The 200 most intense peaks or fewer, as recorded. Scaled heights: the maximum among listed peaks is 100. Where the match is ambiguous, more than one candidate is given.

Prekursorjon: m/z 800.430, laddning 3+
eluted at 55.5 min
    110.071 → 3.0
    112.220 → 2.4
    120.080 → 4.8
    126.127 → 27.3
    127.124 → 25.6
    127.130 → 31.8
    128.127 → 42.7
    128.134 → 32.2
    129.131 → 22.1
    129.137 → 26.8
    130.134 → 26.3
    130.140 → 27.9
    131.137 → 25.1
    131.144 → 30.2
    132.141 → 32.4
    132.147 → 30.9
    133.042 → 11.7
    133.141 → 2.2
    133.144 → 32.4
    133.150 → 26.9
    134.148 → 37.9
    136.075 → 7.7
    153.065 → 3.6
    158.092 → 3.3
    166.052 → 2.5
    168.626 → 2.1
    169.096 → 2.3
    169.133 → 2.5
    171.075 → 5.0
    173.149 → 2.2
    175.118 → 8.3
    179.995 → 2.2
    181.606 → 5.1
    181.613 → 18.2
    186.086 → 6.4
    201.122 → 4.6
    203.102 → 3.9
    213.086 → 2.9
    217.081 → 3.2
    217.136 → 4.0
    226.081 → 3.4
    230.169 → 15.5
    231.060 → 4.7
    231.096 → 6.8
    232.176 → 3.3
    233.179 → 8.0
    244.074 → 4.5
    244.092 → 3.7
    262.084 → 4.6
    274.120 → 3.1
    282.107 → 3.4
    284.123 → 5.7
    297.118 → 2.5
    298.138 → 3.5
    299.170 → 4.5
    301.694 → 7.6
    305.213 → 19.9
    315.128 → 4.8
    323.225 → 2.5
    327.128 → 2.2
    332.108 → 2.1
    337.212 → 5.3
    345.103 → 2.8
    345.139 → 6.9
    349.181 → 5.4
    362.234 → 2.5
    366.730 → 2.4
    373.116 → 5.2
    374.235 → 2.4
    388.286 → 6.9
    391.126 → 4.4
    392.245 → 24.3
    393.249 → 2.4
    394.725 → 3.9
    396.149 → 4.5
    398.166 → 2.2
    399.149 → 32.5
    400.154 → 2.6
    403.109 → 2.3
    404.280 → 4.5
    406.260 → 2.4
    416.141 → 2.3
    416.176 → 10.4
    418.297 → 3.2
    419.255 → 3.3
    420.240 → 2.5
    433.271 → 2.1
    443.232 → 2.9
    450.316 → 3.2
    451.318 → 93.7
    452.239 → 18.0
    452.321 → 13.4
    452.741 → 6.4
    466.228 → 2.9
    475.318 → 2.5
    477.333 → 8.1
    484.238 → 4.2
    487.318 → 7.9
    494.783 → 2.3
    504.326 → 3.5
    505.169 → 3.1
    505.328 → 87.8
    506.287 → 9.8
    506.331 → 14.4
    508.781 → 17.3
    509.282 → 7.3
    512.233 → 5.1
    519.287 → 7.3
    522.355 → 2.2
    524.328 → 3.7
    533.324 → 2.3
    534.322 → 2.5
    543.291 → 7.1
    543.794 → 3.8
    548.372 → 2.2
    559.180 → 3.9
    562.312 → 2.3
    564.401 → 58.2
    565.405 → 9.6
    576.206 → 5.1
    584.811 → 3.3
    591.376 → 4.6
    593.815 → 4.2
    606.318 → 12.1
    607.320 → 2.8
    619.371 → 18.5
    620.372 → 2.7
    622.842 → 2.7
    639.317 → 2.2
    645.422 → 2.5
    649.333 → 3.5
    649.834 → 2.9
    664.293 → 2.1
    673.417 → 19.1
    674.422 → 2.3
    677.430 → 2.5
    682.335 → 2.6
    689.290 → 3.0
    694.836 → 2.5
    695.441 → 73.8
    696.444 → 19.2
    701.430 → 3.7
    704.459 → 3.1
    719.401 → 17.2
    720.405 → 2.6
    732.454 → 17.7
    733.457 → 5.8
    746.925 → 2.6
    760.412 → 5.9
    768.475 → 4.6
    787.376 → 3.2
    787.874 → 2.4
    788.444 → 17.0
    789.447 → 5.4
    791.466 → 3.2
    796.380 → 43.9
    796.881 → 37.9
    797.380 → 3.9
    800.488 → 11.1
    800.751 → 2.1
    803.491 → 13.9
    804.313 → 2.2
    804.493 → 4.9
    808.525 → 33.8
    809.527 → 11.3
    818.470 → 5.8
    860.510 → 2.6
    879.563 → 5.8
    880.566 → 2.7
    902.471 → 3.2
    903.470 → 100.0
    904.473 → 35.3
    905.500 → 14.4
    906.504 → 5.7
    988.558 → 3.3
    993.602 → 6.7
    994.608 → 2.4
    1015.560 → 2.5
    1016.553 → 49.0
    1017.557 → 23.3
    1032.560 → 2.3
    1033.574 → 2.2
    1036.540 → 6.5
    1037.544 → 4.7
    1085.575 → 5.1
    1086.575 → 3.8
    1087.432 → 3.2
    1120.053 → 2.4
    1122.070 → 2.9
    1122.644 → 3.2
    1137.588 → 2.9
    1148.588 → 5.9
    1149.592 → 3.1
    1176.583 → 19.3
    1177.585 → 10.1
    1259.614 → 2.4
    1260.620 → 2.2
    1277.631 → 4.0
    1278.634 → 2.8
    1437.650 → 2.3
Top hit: (+304.21)-SLPADDLC(+57.02)TENAIMLK(+304.21)
Confidence in the match: 0.99
Modifications: a TMTpro tag on the N-terminus, carbamidomethylation on C8 and a TMTpro tag on K16
Molecular formula: C91[13C]14H177N21[15N]4O33S2
Calculated mass: 2398.2733 Da
Share of listed intensity explained: 69%
Bonds covered: 14 of 15
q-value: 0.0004
Protein: Cytoplasmic dynein 1 heavy chain 1 (DYNC1H1, Q14204)
Precursor neutral mass: 2398.268 Da
Cleavage: one end was not made by the enzyme
Order taken from the database: P3-A4
Interpreted peaks: 451.32 -> y1, 564.40 -> y2, 695.44 -> y3, 808.53 -> y4, 879.56 -> y5, 993.60 -> y6, 1122.64 -> y7, 392.25 -> b1, 505.33 -> b2, 673.42 -> b4, 788.44 -> b5, 903.47 -> b6, 1016.55 -> b7, 1176.58 -> b8, 1277.63 -> b9, 677.43 -> y3-H2O, 487.32 -> b2-H2O, 1259.61 -> b9-H2O, 477.33 -> a2, 645.42 -> a4, 988.56 -> a7, 1148.59 -> a8, 158.09 -> int. NA-CO, 169.10 -> int. PA, 186.09 -> int. NA, 203.10 -> int. TE-CO, 213.09 -> int. TE-H2O, 226.08 -> int. EN-H2O, 231.06 -> int. DD, 231.10 -> int. TE, 244.07 -> int. C(+57.02)T-H2O, 244.09 -> int. EN, 262.08 -> int. C(+57.02)T, 274.12 -> int. LC(+57.02), 284.12 -> int. PAD, 297.12 -> int. ENA-H2O, 299.17 -> int. NAI, 315.13 -> int. ENA, 327.13 -> int. TEN-H2O, 345.14 -> int. TEN, 373.12 -> int. C(+57.02)TE-H2O, 391.13 -> int. C(+57.02)TE, 399.15 -> int. PADD, 416.18 -> int. TENA, 505.17 -> int. C(+57.02)TEN, 512.23 -> int. PADDL, 133.04 -> imm. C(cam), 305.21 -> tag ion, 126.13 -> reporter, 127.12 -> reporter, 127.13 -> reporter, 128.13 -> reporter, 128.13 -> reporter, 129.13 -> reporter, 129.14 -> reporter, 130.13 -> reporter, 130.14 -> reporter, 131.14 -> reporter, 131.14 -> reporter, 132.14 -> reporter, 132.15 -> reporter, 133.14 -> reporter, 133.14 -> reporter, 133.15 -> reporter, 134.15 -> reporter, 393.25 -> b1 13C, 400.15 -> int. PADD 13C, 452.32 -> y1 13C, 506.33 -> b2 13C, 565.41 -> y2 13C, 674.42 -> b4 13C, 696.44 -> y3 13C, 789.45 -> b5 13C, 809.53 -> y4 13C, 880.57 -> y5 13C, 904.47 -> b6 13C, 994.61 -> y6 13C, 1017.56 -> b7 13C, 1149.59 -> a8 13C, 1177.59 -> b8 13C, 1260.62 -> b9-H2O 13C, 1278.63 -> b9 13C

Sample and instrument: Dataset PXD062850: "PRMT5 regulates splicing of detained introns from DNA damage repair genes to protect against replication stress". Sample source (organism): Homo sapiens. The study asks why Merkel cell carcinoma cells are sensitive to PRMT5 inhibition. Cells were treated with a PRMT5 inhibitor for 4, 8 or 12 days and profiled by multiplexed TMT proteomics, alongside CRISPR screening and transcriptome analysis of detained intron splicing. Urea lysis, reduction and alkylation, chloroform-methanol precipitation, LysC/trypsin digestion, TMT labelling, basic pH reversed-phase fractionation (96 concatenated to 24, 12 analysed), LC-MS/MS on Orbitrap Eclipse. Conditions of this sample: material: Merkel cell carcinoma cells. The digesting enzyme was trypsin. The spectra come from Orbitrap Eclipse, and fragmentation was by HCD.